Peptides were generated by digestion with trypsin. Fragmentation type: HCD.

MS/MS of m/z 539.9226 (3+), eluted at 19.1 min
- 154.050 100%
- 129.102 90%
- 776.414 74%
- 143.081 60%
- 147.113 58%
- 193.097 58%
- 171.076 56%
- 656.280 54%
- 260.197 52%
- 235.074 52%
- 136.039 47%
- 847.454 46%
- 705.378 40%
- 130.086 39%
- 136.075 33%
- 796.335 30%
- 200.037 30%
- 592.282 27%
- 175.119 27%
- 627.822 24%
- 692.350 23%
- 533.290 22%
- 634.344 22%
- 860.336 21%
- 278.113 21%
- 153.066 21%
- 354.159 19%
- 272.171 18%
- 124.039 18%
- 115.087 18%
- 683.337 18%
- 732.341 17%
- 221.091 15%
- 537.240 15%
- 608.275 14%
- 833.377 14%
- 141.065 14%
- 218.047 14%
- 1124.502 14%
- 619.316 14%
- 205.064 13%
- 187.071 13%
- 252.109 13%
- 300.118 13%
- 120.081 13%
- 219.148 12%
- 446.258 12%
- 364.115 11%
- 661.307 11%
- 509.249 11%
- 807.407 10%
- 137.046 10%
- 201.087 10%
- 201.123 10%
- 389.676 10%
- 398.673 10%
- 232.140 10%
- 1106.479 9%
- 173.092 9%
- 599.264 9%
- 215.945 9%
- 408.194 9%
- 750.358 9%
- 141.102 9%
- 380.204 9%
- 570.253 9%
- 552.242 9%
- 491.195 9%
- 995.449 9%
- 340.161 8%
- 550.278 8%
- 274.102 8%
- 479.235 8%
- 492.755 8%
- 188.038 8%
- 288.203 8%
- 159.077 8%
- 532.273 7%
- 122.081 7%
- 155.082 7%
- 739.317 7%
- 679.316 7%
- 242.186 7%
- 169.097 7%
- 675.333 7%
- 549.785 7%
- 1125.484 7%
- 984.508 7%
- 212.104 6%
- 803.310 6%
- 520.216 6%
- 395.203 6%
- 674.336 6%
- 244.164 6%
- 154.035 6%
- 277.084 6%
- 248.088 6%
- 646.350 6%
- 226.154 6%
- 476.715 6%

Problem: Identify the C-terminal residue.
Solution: Lysine, i.e. K.

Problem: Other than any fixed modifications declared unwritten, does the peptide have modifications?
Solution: Yes, record oxidation on M2.

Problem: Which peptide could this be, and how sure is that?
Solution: SM[Oxidation]EGVNHAAATSGEIK [confident]

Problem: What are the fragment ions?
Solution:
129.10: y1-H2O
130.09: y1-NH3
147.11: y1
171.08: b2-CH4SO
235.07: b2
242.19: y2-H2O
260.20: y2
274.10: internal SGE
300.12: b3-CH4SO
364.12: b3
380.20: y8-NH3^2
446.26: y4
492.76: y10^2
520.22: b5
533.29: y5
549.79: y11^2
570.25: b6-CH4SO
619.32: y13-NH3^2
627.82: y13^2
634.34: y6
683.34: y14-H2O^2
692.35: y14^2
705.38: y7
776.41: y8
847.45: y9
984.51: y10

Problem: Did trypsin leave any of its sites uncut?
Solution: There are none.

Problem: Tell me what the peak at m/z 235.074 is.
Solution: For m/z 235.074, the assignment is b2: the first 2 residues (SM), charge 1+.

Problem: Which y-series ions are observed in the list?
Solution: y1, y2, y4, y5, y6, y7, y8, y9, y10, y11, y13 and y14.

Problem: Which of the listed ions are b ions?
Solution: b2, b3 and b5.